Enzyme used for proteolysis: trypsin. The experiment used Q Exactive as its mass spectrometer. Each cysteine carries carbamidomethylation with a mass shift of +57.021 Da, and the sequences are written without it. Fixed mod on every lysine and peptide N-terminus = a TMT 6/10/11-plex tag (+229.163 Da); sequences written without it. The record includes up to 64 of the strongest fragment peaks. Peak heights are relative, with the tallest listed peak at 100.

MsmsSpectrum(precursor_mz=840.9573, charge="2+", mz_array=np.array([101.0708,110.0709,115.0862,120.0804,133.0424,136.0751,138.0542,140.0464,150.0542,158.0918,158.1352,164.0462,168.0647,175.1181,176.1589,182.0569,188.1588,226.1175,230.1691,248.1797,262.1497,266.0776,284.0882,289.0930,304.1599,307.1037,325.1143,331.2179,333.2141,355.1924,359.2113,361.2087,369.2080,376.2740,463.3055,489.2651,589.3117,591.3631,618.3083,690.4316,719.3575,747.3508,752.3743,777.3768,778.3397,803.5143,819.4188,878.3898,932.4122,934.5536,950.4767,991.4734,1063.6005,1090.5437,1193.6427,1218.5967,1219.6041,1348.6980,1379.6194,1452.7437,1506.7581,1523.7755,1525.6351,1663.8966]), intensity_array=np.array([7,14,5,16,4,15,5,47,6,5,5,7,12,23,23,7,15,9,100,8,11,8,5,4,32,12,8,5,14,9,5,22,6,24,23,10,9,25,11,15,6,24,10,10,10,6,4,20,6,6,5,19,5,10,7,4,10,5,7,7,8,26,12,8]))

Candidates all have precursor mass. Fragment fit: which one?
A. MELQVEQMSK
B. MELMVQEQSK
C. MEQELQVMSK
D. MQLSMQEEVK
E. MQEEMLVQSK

E, MQEEMLVQSK.

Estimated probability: 99%
Peak identities: 230.1691 [tag ion]; 591.3631 [y3]; 376.2740 [y1]; 747.3508 [b4]; 463.3055 [y2]; 361.2087 [b1]; 878.3898 [b5]; 991.4734 [b6]; 690.4316 [y4]; 333.2141 [a1]; 618.3083 [b3]; 489.2651 [b2]; 1090.5437 [b7]; 101.0708 [imm Q]; 803.5143 [y5]; 719.3575 [a4]; 934.5536 [y6]; 1063.6005 [y7]; 1218.5967 [b8]